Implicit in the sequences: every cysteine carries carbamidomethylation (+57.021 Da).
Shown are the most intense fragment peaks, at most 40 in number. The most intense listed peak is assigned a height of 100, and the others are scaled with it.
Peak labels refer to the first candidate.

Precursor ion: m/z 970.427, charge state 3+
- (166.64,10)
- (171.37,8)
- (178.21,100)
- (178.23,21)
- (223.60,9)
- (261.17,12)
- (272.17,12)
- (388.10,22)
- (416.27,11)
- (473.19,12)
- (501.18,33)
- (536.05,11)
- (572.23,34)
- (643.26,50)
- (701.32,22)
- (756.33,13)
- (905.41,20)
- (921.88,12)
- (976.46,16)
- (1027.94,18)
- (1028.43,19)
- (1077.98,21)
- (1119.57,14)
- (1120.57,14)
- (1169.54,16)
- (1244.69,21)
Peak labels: 272.17 y2 +PR, 701.32 y7, 905.41 y9 +GF, 976.46 y10 +A, 1027.94 y19^2+, 1169.54 y22^2+ +ALV, 388.10 b3 +[+42.0106]-DDD, 501.18 b4 +I, 572.23 b5 +A, 643.26 b6 +A, 756.33 b7 +L, 473.19 a4
Ranking:
- [+42.0106]-DDDIAALVVDNGSGM[+15.9949]CK[+114.0429]AGFAGDDAPR (very likely, 90%)
Elemental formula: C118H185N35O47S2 | Monoisotopic mass: 2908.2604 Da | Intensity explained: 49% | Bonds covered: 10 of 26 | Species: Homo sapiens | Order taken from the database: D1-D3, V9-K17, G19-F20, A21-A25, P26-R27

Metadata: The sample material stems from Homo sapiens. Cleaved with trypsin. Fragment spectra were generated by HCD and measured on Orbitrap Fusion Lumos.